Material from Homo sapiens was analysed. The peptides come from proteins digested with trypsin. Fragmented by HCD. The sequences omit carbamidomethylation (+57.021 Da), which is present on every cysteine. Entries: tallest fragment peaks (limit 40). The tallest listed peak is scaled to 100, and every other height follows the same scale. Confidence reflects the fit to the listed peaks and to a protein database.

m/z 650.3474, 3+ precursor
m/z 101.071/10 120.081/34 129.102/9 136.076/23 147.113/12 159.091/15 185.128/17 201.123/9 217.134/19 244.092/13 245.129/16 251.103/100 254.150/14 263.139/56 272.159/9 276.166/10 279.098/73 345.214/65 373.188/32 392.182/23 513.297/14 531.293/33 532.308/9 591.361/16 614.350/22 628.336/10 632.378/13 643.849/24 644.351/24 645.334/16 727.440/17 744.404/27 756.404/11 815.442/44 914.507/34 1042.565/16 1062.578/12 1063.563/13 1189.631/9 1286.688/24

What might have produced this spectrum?
DYIASLPFQVANVWPTK
Estimated confidence: secure, 99%

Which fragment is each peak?
251.10: a2
279.10: b2
345.21: y3
815.44: y7
120.08: F immonium
914.51: y8
531.29: y4
373.19: int PFQ
744.40: y6
644.35: y11++ M+1
643.85: y11++
1286.69: y11
392.18: b3
136.08: Y immonium
217.13: int PF-CO
185.13: int IA
1042.57: y9
245.13: int PF
159.09: W immonium
254.15: int IAS-H2O
147.11: y1
101.07: Q immonium
272.16: int IAS
129.10: y1-H2O
201.12: int SL
1189.63: y10

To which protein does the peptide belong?
Anaphase-promoting complex subunit 1 (ANAPC1, Q9H1A4), residues 168 to 184.

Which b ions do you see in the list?
b2 and b3.